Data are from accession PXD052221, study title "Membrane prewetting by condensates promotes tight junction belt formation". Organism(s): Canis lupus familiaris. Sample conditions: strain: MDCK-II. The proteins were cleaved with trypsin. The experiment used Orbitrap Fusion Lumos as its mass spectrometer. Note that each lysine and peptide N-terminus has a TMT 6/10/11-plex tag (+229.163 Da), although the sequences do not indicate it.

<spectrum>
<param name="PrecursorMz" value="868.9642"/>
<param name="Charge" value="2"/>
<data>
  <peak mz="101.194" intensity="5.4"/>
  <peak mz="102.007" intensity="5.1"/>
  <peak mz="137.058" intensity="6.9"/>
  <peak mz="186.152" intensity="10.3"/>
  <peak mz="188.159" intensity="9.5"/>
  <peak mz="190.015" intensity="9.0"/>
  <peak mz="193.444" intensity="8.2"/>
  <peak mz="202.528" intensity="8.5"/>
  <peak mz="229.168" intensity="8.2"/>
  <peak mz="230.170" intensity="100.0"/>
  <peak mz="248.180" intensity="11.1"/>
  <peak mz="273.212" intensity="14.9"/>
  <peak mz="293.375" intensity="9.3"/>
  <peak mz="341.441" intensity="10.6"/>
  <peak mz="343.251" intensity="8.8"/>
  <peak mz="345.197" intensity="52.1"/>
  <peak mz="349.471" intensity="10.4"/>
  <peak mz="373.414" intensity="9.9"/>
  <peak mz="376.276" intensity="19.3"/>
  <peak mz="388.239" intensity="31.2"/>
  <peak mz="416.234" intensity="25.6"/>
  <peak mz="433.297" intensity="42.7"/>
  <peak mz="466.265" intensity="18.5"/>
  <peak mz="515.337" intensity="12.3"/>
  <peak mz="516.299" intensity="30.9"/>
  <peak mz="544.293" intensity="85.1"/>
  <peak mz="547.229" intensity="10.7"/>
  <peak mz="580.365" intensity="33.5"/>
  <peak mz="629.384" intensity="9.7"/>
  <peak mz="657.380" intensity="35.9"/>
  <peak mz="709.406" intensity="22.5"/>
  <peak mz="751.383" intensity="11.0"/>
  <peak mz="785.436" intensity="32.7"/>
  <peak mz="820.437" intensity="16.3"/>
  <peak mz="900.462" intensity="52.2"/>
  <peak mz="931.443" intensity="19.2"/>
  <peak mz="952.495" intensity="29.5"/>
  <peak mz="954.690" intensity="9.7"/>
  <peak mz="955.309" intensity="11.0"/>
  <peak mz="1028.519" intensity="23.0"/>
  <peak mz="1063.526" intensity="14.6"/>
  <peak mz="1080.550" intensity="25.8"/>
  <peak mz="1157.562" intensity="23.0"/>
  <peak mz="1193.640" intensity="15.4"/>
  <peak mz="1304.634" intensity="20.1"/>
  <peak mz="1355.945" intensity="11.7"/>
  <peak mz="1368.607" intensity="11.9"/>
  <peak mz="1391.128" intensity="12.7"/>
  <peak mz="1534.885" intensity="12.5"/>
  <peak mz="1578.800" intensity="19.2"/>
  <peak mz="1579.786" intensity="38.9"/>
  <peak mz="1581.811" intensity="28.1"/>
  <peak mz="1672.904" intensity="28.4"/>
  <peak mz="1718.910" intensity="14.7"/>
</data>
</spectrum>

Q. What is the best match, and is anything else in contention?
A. DAQLQDQEFGK
Estimated confidence: 99%

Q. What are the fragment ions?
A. 230.170 [intact tag]; 345.197 [b1]; 376.276 [y1]; 388.239 [a2]; 416.234 [b2]; 433.297 [y2]; 516.299 [a3]; 544.293 [b3]; 580.365 [y3]; 629.384 [a4]; 657.380 [b4]; 709.406 [y4]; 785.436 [b5]; 820.437 [y5-NH3]; 900.462 [b6]; 952.495 [y6]; 1028.519 [b7]; 1063.526 [y7-NH3]; 1080.550 [y7]; 1157.562 [b8]; 1193.640 [y8]; 1304.634 [b9]

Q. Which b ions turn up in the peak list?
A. b1, b2, b3, b4, b5, b6, b7, b8 and b9.

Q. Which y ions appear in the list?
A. y1, y2, y3, y4, y6, y7 and y8.

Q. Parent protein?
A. Tankyrase 1-binding protein C-terminal domain-containing protein (A0A8C0MDB7), residues 863 to 873; it is shared, with other genes numbering 1.

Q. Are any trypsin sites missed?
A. Count: 0.